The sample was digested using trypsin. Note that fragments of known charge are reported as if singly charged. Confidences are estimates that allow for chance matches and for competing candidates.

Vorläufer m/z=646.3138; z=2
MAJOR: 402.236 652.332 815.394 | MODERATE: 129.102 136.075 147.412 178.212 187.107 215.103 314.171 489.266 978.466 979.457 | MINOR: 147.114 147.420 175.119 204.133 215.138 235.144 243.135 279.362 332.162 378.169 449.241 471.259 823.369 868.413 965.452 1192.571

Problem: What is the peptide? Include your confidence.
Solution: VDVYYYSPTGK
Estimated confidence: 0.99
Not ruled out: none close

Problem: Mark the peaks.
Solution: 815.394 [y7], 402.236 [y4], 652.332 [y6], 215.103 [b2], 978.466 [y8], 489.266 [y5], 314.171 [b3], 136.075 [imm. Y], 129.102 [y1-H2O], 187.107 [a2], 1192.571 [y10], 204.133 [y2], 471.259 [y5-H2O], 147.114 [y1], 378.169 [internal DVY]

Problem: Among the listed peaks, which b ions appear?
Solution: b2 and b3.